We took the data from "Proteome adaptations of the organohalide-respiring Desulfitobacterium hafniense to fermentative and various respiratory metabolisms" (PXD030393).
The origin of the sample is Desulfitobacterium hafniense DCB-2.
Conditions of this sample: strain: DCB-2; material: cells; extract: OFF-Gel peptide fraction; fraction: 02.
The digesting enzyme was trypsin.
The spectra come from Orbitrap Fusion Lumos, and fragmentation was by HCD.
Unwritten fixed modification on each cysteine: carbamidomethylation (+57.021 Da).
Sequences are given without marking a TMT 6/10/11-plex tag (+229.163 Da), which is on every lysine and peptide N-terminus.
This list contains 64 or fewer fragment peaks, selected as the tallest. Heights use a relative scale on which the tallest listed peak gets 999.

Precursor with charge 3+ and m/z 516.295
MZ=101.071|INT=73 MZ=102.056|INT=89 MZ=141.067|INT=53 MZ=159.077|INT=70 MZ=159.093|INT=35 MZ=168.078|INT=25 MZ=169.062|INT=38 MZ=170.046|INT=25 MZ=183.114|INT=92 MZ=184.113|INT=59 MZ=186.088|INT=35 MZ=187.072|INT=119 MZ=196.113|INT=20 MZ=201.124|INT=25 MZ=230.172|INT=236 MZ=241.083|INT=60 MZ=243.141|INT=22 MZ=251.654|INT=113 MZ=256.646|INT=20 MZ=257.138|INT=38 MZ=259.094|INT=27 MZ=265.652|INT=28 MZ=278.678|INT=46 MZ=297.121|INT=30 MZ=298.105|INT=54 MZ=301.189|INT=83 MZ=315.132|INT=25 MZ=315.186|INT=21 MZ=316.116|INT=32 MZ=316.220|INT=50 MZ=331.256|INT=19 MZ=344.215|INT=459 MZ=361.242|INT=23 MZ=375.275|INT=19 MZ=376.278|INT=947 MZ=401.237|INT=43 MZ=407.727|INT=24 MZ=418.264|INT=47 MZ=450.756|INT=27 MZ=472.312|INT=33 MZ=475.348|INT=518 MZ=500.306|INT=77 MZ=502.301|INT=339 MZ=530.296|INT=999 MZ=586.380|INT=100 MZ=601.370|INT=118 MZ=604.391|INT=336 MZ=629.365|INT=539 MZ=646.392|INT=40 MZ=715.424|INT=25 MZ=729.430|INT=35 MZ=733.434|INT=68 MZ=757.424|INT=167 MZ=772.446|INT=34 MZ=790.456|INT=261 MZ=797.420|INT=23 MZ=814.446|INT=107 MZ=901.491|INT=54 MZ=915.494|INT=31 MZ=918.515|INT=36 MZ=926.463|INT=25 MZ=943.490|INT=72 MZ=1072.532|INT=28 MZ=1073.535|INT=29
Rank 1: NWVQGEEVK (confidence 99%)
Molecular formula: C64[13C]8H113N15[15N]2O20 | Share of listed intensity explained: 86% | Bond coverage: 8 of 8 | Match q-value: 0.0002 | Protein's organism: Desulfitobacterium hafniense | Residues whose order the peaks leave open: none
Peaks accounted for: 101.071: imm(Q), 102.056: imm(E), 159.077: internal GE-CO, 159.093: imm(W), 169.062: internal GE-H2O, 186.088: internal QG, 187.072: internal GE, 230.172: cleaved tag, 241.083: internal EE-H2O, 259.094: internal EE, 297.121: internal QGE-H2O, 298.105: internal GEE-H2O, 315.132: internal QGE, 316.116: internal GEE, 316.220: a1, 344.215: b1, 376.278: y1, 450.756: y6-H2O²⁺, 475.348: y2, 502.301: a2, 530.296: b2, 586.380: y3-H2O, 601.370: a3, 604.391: y3, 629.365: b3, 715.424: y4-H2O, 729.430: a4, 733.434: y4, 757.424: b4, 772.446: y5-H2O, 790.456: y5, 797.420: b5-NH3, 814.446: b5, 901.491: y6-NH3, 915.494: a6, 918.515: y6, 926.463: b6-NH3, 943.490: b6, 1072.532: b7, 1073.535: b7+i